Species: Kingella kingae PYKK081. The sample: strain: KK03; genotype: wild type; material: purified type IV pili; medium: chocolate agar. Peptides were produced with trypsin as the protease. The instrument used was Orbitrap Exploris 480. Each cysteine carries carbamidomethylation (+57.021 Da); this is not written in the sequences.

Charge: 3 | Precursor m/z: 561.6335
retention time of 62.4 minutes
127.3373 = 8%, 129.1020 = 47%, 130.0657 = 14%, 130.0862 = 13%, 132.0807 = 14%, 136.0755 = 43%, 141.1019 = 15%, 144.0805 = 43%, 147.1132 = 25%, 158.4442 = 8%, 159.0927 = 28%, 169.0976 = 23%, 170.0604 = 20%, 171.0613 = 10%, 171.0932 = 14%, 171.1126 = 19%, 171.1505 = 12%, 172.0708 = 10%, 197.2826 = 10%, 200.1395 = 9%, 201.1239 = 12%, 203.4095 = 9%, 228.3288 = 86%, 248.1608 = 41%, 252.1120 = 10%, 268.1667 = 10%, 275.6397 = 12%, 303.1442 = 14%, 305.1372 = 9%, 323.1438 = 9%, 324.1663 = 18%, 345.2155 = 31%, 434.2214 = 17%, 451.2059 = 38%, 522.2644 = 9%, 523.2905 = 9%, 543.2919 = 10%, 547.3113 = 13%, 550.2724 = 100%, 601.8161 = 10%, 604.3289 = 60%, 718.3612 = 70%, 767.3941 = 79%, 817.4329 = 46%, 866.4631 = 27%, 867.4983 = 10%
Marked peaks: {"147.1132": "y1 +K", "248.1608": "y2 +T", "434.2214": "y4 +GE", "547.3113": "y5 +L", "604.3289": "y6 +G", "767.3941": "y7 +Y", "866.4631": "y8 +V", "252.1120": "b2 +HN", "323.1438": "b3 +A", "451.2059": "b4 +Q", "550.2724": "b5 +V", "275.6397": "b5++", "324.1663": "b6++ +P", "718.3612": "b7 +A", "817.4329": "b8 +V", "129.1020": "y1-H2O", "130.0862": "y1-NH3", "305.1372": "b3-H2O", "141.1019": "int(PA-CO)", "169.0976": "int(PA)", "171.1126": "int(AV)", "268.1667": "int(VPA)", "136.0755": "Imm-Y"}
Best hit: HNAQVPAVVYGLGETK 0.99
Mods: none
Molecular formula: C75H119N21O23
Calculated mass: 1681.8788 Da
Matched intensity: 65%
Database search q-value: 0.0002
From protein: Large ribosomal subunit protein bL25 (rplY, A0AAX2J641)
Species: Kingella kingae
Measured neutral mass: 1681.879 Da
Stretches of unproven order: H1-N2, G13-E14